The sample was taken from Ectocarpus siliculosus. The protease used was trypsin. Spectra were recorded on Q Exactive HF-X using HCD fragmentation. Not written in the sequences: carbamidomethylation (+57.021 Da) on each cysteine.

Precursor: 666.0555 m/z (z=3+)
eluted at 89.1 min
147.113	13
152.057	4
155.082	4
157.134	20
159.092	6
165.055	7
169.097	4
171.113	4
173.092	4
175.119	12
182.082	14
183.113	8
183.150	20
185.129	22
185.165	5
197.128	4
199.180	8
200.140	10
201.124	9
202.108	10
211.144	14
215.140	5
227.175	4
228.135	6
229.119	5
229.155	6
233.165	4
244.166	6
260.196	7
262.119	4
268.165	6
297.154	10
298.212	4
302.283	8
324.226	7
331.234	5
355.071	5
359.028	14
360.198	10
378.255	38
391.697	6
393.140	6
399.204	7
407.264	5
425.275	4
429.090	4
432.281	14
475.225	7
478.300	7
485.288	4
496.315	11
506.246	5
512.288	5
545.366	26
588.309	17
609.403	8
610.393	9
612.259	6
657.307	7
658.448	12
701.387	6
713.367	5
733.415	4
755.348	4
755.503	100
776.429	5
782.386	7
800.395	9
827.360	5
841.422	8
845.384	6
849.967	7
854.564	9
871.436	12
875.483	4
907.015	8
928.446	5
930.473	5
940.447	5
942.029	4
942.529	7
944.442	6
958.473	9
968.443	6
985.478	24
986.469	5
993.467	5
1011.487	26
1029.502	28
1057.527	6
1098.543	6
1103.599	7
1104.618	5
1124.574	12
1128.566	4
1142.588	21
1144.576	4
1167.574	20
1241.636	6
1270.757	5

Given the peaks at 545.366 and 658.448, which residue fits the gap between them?
The gap is 113.082, which matches leucine or isoleucine (L/I), residue mass 113.084.

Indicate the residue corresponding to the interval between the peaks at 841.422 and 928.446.
Delta = 87.024; match: serine (S) (residue mass 87.032).

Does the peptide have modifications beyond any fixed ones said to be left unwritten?
No reportable modification.

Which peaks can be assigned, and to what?
147.113 y1 | 260.196 y2 | 331.234 y3 | 432.281 y4 | 545.366 y5 | 658.448 y6 | 755.503 y7 | 378.255 y7²⁺ | 854.564 y8 | 1270.757 y12 | 776.429 y15²⁺ | 849.967 y16²⁺ | 942.029 y18²⁺ | 185.129 b2 | 298.212 b3 | 841.422 b8 | 928.446 b9 | 1029.502 b10 | 1142.588 b11 | 1241.636 b12 | 1011.487 b10-H2O | 506.246 b10-H2O²⁺ | 1124.574 b11-H2O | 157.134 a2 | 155.082 TA-H2O internal | 173.092 TA internal | 183.150 PI-CO internal | 197.128 VP internal | 199.180 IL-CO internal | 211.144 PI internal | 215.140 TL internal | 227.175 IL internal | 324.226 PIL internal | 425.275 PILT internal | 496.315 PILTA internal | 942.529 y18²⁺ M+1

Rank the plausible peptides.
LAIFSGHDSTLVPILTALK (99%)